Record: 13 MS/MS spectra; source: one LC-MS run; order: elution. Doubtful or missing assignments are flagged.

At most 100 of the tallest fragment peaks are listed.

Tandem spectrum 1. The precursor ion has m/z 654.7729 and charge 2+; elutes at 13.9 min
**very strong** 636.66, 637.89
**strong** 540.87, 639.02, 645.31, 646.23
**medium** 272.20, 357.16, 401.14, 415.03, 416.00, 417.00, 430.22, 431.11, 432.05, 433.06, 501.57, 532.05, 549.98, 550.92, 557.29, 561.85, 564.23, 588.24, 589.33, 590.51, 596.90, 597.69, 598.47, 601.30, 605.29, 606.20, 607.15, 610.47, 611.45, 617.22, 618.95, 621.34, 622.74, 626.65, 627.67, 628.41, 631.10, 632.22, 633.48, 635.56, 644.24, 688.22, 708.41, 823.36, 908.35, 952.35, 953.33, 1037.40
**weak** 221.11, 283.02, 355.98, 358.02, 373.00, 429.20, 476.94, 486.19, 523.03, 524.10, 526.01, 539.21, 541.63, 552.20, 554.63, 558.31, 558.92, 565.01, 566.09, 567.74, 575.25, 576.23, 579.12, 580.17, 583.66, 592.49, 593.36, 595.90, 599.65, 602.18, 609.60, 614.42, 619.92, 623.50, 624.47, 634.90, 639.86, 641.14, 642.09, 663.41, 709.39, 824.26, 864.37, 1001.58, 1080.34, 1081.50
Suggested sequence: DIQEDSGM[Dioxidation]EPR (highly likely, 90%)
Mods: dioxidation on M8
Protein match: CAAX prenyl protease 1 homolog (ZMPSTE24, O75844)
Taxon: Homo sapiens
Fragment assignments: 646.23 = precursor-18^2; 540.87 = y9^2; 952.35 = y8; 601.30 = b5; 357.16 = b3; 621.34 = y5; 823.36 = y7; 272.20 = y2; 708.41 = y6; 953.33 = y8+i; 1037.40 = b9; 688.22 = b6; 564.23 = y4; 908.35 = b8; 486.19 = b4; 358.02 = b3+i; 824.26 = y7+i; 709.39 = y6+i; 602.18 = b5+i

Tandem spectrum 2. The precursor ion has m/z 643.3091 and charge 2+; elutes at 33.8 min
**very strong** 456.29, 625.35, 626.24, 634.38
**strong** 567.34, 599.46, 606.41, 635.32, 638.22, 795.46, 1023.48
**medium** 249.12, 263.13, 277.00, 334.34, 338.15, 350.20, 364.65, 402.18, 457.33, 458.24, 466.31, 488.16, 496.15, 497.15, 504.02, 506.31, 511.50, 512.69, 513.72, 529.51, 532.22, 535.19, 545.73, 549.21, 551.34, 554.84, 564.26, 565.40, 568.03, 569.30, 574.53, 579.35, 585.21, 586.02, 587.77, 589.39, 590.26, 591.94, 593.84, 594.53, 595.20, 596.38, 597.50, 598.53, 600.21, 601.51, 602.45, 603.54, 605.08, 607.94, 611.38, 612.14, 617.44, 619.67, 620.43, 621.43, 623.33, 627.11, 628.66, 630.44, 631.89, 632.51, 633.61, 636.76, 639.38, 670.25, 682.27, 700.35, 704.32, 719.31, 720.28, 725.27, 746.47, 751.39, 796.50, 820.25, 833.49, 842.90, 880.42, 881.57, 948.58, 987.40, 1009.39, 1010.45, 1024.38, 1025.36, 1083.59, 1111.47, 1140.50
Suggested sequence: YLEEIATQM[Dioxidation]R (highly likely, 90%)
Mods: dioxidation on M9
Protein match: ATP-dependent 6-phosphofructokinase, platelet type (PFKP, Q01813)
Taxon: Homo sapiens
Fragment assignments: 634.38 = precursor-18^2; 638.22 = y5; 567.34 = y4; 535.19 = b4; 719.31 = b6; 1009.39 = y8; 338.15 = y2; 751.39 = y6; 639.38 = y5+i; 880.42 = y7; 820.25 = b7; 249.12 = a2; 549.21 = y4-18; 466.31 = y3; 1010.45 = y8+i; 1111.47 = b9

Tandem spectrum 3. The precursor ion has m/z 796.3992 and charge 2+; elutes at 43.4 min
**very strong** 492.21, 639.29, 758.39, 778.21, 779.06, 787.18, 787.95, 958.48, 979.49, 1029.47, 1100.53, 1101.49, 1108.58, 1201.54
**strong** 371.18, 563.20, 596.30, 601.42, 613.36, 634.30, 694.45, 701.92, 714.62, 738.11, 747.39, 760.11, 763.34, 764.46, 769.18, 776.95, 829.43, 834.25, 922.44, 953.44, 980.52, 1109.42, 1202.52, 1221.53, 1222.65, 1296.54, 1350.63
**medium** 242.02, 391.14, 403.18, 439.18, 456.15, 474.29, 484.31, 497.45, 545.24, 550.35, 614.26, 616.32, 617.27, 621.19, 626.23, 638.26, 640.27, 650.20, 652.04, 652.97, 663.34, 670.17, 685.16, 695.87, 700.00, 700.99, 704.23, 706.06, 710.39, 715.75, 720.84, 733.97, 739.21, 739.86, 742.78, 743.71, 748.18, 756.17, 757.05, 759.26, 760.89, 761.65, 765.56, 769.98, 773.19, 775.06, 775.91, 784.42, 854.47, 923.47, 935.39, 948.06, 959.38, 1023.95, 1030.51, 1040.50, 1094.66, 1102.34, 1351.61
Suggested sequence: LQEIEGPSVSIM[Dioxidation]EK (highly likely, 90%)
Mods: dioxidation on M12
Protein match: Collagen alpha-1(XIV) chain (COL14A1, Q05707)
Taxon: Homo sapiens
Fragment assignments: 979.49 = y9; 787.18 = precursor-18^2; 639.29 = y5; 1108.58 = y10; 922.44 = y8; 1109.42 = y10+i; 613.36 = b5; 1221.53 = y11; 1350.63 = y12; 371.18 = b3; 953.44 = b9; 596.30 = b5-17; 980.52 = y9+i; 1222.65 = y11+i; 439.18 = y3; 484.31 = b4; 1351.61 = y12+i; 242.02 = b2; 923.47 = y8+i; 935.39 = b9-18; 614.26 = b5+i; 1040.50 = b10; 640.27 = y5+i; 854.47 = b8; 739.86 = y13^2

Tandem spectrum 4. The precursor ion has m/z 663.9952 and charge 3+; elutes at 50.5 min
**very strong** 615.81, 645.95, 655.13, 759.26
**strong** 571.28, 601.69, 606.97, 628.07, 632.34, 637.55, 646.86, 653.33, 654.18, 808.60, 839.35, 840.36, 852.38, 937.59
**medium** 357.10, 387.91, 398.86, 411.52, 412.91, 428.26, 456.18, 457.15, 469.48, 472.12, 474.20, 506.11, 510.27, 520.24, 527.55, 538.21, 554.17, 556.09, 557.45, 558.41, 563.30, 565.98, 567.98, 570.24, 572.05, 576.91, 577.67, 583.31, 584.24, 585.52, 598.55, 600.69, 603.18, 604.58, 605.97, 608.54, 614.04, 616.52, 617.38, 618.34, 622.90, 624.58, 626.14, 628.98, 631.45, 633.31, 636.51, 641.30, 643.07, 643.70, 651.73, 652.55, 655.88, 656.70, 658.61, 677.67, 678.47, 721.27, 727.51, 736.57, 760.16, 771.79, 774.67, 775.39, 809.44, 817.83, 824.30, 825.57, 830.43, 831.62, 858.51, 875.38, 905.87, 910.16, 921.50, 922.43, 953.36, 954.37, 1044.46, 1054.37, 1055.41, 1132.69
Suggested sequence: DGDSVM[Dioxidation]VLPTIPEEEAKK (highly likely, 90%)
Mods: dioxidation on M6
Protein match: Peroxiredoxin-6 (PRDX6, P30041)
Taxon: Homo sapiens
Fragment assignments: 759.26 = y13^2; 628.07 = y11^2; 852.38 = y15^2; 571.28 = y10^2; 808.60 = y14^2; 456.18 = b5-18; 677.67 = y12^2; 474.20 = b5; 830.43 = y7; 1044.46 = y9; 357.10 = b4-18; 858.51 = b16^2

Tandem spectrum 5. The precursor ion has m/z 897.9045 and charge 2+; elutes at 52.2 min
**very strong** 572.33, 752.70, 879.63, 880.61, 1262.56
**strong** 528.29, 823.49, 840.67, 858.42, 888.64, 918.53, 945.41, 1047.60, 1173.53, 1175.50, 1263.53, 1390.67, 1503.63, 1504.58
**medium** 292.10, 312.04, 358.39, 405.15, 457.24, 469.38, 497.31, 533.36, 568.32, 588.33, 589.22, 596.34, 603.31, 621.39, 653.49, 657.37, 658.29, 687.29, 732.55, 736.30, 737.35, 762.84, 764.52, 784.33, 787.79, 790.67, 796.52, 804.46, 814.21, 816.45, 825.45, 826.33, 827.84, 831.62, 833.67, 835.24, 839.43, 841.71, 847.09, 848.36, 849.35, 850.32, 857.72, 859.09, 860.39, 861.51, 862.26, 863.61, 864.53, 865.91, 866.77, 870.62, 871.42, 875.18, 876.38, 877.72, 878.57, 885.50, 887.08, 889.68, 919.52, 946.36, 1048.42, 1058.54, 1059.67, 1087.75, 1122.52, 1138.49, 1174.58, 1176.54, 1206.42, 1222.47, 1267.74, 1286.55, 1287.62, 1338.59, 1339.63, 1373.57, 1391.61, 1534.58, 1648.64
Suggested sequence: YQLQSQENFEAFM[Dioxidation]K (highly likely, 90%)
Mods: dioxidation on M13
Protein match: Fatty acid-binding protein, liver (FABP1, P07148)
Taxon: Homo sapiens
Fragment assignments: 752.70 = y12^2; 1262.56 = y10; 1503.63 = y12; 1263.53 = y10+i; 1390.67 = y11; 1504.58 = y12+i; 528.29 = y4; 1047.60 = y8; 918.53 = y7; 1175.50 = y9; 816.45 = y13^2; 603.31 = b5-17; 292.10 = b2; 804.46 = y6; 457.24 = y3; 657.37 = y5; 1391.61 = y11+i; 1048.42 = y8+i; 1176.54 = y9+i; 1138.49 = b9; 919.52 = y7+i; 405.15 = b3; 1267.74 = b10; 1338.59 = b11; 533.36 = b4; 1339.63 = b11+i; 1373.57 = y11-17; 860.39 = b7-17; 588.33 = y9^2; 1648.64 = b13; 658.29 = y5+i

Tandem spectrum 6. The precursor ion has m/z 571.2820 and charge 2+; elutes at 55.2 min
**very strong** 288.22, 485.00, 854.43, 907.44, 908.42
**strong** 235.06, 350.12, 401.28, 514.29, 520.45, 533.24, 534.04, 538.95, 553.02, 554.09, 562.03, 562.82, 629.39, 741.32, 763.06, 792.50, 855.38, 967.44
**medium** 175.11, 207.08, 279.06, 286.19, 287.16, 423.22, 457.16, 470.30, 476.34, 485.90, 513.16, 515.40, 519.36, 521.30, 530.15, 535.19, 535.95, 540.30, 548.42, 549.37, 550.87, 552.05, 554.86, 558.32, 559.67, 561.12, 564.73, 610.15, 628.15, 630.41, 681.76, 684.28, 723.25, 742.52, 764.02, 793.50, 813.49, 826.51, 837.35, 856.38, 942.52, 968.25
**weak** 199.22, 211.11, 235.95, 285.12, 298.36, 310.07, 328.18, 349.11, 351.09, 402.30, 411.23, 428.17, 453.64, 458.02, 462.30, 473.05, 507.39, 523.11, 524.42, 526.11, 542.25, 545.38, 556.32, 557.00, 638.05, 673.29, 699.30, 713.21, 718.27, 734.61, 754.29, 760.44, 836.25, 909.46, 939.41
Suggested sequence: AM[Dioxidation]DYDLLLR (highly likely, 90%)
Mods: dioxidation on M2
Protein match: Laminin subunit beta-2 (LAMB2, P55268)
Taxon: Homo sapiens
Fragment assignments: 907.44 = y7; 908.42 = y7+i; 854.43 = b7; 288.22 = y2; 562.03 = precursor-18^2; 629.39 = y5; 235.06 = b2; 401.28 = y3; 514.29 = y4; 967.44 = b8; 792.50 = y6; 350.12 = b3; 741.32 = b6; 628.15 = b5; 513.16 = b4; 535.95 = y8^2; 207.08 = a2; 793.50 = y6+i; 742.52 = b6+i; 968.25 = b8+i; 630.41 = y5+i; 175.11 = y1; 515.40 = y4+i; 610.15 = b5-18; 723.25 = b6-18; 836.25 = b7-18; 939.41 = a8; 402.30 = y3+i; 351.09 = b3+i

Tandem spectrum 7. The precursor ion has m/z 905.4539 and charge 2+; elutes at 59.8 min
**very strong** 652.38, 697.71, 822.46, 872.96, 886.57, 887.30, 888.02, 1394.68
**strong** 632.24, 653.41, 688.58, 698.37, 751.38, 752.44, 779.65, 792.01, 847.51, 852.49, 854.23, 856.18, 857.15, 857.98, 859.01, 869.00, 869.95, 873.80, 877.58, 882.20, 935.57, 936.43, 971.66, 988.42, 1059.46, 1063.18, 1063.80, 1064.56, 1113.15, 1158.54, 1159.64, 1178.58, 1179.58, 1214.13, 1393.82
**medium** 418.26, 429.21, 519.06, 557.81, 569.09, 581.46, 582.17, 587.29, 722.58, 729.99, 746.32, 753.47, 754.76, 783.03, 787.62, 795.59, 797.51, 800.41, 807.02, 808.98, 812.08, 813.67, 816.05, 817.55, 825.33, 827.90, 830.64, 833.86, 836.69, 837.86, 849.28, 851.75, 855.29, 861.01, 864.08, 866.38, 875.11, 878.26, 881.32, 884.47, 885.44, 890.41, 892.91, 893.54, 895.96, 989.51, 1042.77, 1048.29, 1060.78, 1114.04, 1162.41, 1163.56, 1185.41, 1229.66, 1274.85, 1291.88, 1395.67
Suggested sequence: LEEM[Oxidation]INELAVAM[Dioxidation]TAVK (highly likely, 90%)
Mods: oxidation on M4 and dioxidation on M12
Protein match: Transmembrane emp24 domain-containing protein 2 (TMED2, Q15363)
Taxon: Homo sapiens
Fragment assignments: 822.46 = y8; 652.38 = y6; 751.38 = y7; 1178.58 = y11; 632.24 = b5; 935.57 = y9; 1158.54 = b10; 1179.58 = y11+i; 988.42 = b8; 752.44 = y7+i; 1159.64 = b10+i; 1064.56 = y10; 1059.46 = b9; 653.41 = y6+i; 936.43 = y9+i; 746.32 = b6; 1229.66 = b11; 418.26 = y4; 989.51 = b8+i; 519.06 = b4

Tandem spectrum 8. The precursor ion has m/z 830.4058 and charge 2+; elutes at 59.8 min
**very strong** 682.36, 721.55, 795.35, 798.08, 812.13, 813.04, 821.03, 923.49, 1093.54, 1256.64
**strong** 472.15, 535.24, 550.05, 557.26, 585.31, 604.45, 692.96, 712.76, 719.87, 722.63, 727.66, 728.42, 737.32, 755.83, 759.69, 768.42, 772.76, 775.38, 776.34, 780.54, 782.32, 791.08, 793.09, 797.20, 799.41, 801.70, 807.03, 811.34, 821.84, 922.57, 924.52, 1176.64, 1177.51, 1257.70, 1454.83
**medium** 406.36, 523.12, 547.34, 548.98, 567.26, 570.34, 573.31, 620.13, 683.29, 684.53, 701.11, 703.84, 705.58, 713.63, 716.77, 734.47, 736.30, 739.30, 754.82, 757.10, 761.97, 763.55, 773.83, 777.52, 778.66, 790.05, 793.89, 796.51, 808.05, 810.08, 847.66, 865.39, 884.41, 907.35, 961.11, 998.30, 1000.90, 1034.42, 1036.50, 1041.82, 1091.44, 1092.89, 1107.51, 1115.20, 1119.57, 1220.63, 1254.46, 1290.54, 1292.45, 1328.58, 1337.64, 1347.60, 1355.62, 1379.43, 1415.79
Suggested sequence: FAGQM[Dioxidation]GIQLFETSAK (highly likely, 90%)
Mods: dioxidation on M5
Protein match: Ras-related protein Rab-35 (RAB35, Q15286)
Taxon: Homo sapiens
Fragment assignments: 1093.54 = y10; 795.35 = y7; 923.49 = y8; 721.55 = y13^2; 1256.64 = y11; 682.36 = y6; 924.52 = y8+i; 535.24 = y5; 737.32 = b7; 1257.70 = y11+i; 692.96 = y12^2; 406.36 = y4; 683.29 = y6+i; 796.51 = y7+i; 757.10 = y14^2; 865.39 = b8; 1355.62 = b12; 567.26 = b5; 1107.51 = b10-18; 547.34 = y10^2; 1036.50 = y9; 1337.64 = b12-18

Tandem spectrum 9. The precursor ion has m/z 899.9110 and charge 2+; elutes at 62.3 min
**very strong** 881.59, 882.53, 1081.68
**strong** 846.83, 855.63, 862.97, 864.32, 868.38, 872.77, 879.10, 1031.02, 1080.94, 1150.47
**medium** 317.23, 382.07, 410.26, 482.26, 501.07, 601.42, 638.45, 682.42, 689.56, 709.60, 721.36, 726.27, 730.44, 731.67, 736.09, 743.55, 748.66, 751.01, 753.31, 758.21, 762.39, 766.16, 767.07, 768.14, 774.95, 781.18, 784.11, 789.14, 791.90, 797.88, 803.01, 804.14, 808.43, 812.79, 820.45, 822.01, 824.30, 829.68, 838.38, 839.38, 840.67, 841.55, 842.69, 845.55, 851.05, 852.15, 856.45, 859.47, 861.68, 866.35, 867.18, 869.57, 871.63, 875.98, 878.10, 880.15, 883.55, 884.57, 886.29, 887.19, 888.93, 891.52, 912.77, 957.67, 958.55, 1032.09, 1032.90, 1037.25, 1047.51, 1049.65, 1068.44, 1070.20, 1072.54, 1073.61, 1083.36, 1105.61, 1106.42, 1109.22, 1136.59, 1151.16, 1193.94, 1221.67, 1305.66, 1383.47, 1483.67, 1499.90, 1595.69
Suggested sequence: SNVDM[Dioxidation]DFEVENAVLGK (less likely, 35%)
Fragment assignments: 958.55 = y9; 841.55 = b7; 730.44 = y7; 829.68 = y8; 1105.61 = y10; 601.42 = y6; 1383.47 = b12; 824.30 = b7-17; 1595.69 = b14; 317.23 = y3; 1106.42 = y10+i

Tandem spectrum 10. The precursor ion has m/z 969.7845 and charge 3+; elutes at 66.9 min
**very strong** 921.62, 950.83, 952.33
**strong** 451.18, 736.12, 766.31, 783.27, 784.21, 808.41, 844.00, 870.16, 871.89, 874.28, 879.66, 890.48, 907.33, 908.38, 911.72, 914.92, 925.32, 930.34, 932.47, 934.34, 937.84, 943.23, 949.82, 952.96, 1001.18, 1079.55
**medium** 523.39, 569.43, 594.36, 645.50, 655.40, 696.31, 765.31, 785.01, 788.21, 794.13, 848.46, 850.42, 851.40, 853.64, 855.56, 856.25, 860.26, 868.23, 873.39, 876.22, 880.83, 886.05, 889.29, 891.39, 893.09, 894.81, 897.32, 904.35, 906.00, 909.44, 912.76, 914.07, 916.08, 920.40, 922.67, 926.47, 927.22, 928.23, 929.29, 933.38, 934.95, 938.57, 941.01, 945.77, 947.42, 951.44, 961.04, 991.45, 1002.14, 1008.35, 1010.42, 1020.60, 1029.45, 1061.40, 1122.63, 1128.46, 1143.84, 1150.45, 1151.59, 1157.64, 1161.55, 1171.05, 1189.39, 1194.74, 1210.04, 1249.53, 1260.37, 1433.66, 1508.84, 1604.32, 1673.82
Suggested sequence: VGDSPIPGAGAYADDTAGAAAATGNGDILM[Dioxidation]R (less likely, 35%)
Fragment assignments: 950.83 = b22^2; 907.33 = y8; 914.92 = b21^2; 844.00 = b19^2; 1079.55 = y10; 879.66 = b20^2; 736.12 = y6; 1001.18 = b23^2; 451.18 = y3; 808.41 = b18^2; 569.43 = b6; 851.40 = b10; 850.42 = y7; 1008.35 = y9; 1061.40 = y10-18; 1150.45 = y11; 904.35 = b11-18; 1029.45 = b24^2 or y21^2; 868.23 = y18-17^2

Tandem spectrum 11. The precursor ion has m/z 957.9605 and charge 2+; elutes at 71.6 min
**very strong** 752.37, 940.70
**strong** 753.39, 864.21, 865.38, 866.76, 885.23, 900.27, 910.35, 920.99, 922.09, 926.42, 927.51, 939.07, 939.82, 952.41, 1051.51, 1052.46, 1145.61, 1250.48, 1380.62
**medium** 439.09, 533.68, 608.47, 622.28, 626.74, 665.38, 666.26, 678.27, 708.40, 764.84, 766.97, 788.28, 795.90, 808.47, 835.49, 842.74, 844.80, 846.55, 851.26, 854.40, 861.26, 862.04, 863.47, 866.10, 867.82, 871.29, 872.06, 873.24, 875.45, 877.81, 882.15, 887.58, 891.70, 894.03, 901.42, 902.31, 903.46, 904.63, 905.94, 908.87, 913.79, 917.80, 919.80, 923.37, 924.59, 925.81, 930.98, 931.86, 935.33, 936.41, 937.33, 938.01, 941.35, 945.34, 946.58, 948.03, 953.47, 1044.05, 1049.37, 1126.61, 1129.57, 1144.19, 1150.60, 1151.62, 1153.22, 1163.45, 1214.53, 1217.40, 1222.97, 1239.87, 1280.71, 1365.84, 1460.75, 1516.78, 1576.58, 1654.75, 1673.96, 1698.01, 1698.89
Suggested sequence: DQGSFTEVVSISNLGM[Dioxidation]AK (highly likely, 85%)
Mods: dioxidation on M16
Protein match: Cation-independent mannose-6-phosphate receptor (IGF2R, P11717)
Taxon: Homo sapiens
Fragment assignments: 752.37 = y7; 864.21 = b8; 1051.51 = y10; 952.41 = y9; 753.39 = y7+i; 1250.48 = b12; 1380.62 = y13; 945.34 = b9-18; 953.47 = y9+i; 1150.60 = y11; 665.38 = y6; 1654.75 = y16-17; 1163.45 = b11; 764.84 = y14^2

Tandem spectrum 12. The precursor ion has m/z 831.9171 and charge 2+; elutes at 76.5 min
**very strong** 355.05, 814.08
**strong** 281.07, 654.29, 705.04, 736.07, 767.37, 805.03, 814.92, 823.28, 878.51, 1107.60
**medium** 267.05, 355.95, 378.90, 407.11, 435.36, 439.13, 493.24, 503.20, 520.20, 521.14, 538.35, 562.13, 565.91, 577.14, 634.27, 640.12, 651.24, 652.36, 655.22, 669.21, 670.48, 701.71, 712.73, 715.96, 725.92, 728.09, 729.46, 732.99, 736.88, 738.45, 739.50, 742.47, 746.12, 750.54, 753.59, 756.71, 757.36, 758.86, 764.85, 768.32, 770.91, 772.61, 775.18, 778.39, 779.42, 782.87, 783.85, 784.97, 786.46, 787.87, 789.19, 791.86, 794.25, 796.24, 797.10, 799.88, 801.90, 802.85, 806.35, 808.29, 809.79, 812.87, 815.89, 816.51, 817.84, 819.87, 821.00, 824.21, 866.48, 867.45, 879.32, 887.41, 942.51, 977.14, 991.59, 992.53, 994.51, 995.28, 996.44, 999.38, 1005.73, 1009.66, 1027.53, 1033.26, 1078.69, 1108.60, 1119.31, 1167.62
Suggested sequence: EPESILQVLSQM[Dioxidation]EK (highly likely, 85%)
Mods: dioxidation on M12
Protein match: Aspartate aminotransferase, cytoplasmic (GOT1, P17174)
Taxon: Homo sapiens
Fragment assignments: 823.28 = precursor-18^2; 654.29 = y5; 878.51 = b8-18; 767.37 = y6; 1107.60 = y9; 994.51 = y8; 651.24 = b6-18; 655.22 = y5+i; 879.32 = b8-18+i; 1009.66 = b9; 439.13 = y3; 768.32 = y6+i; 779.42 = b7-18; 1108.60 = y9+i; 991.59 = b9-18; 538.35 = b5-18; 1078.69 = b10-18; 669.21 = b6; 866.48 = y7

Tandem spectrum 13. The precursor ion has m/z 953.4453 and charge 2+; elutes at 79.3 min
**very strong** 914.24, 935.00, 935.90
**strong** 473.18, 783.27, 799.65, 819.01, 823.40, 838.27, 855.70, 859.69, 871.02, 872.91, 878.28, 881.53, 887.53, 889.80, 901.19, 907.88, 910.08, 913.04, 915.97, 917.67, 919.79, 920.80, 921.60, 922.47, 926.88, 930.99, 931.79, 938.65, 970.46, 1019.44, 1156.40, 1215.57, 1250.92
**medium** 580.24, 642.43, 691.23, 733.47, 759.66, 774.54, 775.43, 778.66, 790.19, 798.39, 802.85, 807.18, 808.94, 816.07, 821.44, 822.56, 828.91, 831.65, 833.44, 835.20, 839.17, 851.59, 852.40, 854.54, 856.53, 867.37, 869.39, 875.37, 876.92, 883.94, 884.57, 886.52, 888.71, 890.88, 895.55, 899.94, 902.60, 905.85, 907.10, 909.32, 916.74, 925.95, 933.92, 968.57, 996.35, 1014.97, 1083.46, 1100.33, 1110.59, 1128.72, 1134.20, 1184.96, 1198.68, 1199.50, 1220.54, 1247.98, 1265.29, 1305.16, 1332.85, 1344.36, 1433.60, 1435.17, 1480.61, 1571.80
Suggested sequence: LEDLSESIVNDFAYM[Dioxidation]K (less likely, 35%)
Fragment assignments: 1019.44 = y8; 887.53 = b8; 473.18 = y3; 1215.57 = b11; 869.39 = b8-18; 888.71 = b8+i; 691.23 = y5; 1433.60 = b13; 968.57 = b9-18

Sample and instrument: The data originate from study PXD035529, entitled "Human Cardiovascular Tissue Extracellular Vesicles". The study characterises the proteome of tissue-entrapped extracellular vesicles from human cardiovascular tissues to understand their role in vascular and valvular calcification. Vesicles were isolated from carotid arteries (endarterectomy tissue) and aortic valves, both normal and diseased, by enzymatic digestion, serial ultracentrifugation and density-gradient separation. Recorded for this sample: organism: Homo sapiens; material: carotid artery tissue extracellular vesicles. The protease used was trypsin. Instrument and fragmentation method: Orbitrap Fusion Lumos, CID. Fragment m/z values are accurate only to about 0.5.